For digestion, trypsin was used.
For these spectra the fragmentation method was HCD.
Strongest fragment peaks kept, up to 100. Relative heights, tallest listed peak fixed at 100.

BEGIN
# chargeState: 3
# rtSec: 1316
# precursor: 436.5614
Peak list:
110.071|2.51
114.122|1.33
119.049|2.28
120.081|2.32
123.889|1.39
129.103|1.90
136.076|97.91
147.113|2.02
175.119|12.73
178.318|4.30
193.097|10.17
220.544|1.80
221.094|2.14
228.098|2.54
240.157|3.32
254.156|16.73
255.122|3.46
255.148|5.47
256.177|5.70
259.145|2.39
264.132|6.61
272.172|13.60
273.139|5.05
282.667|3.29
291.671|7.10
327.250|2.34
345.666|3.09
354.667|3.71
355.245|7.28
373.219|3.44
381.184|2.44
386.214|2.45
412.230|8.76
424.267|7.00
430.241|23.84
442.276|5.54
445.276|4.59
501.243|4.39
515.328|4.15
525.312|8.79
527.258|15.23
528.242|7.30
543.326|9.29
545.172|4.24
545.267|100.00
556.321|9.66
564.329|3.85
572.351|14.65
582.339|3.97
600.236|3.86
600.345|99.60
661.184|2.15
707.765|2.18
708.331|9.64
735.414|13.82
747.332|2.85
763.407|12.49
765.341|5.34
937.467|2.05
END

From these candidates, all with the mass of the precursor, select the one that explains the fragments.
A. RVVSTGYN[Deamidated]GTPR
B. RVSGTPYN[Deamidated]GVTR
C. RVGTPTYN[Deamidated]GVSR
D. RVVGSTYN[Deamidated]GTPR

Answer: A
Ion types: b and y; matched: 14 for A, 2 for B, 2 for C and 12 for D.

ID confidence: 99%
Labelled peaks:
175.12,y_1+
272.17,y_2+
373.22,y_3+
430.24,y_4+
545.27,y_5+
273.14,y_5++
708.33,y_6+
354.67,y_6++
256.18,b_2+
355.25,b_3+
442.28,b_4+
543.33,b_5+
600.35,b_6+
763.41,b_7+
255.15,y_2-NH3+
412.23,y_4-H2O+
527.26,y_5-H2O+
528.24,y_5-NH3+
264.13,y_5-H2O++
345.67,y_6-H2O++
120.08,b_2-NH3++
424.27,b_4-H2O+
525.31,b_5-H2O+
582.34,b_6-H2O+
291.67,b_6-H2O++
327.25,a_3+
515.33,a_5+
572.35,a_6+
735.41,a_7+
193.10,internal-GY-CO
221.09,internal-GY
136.08,imm(Y)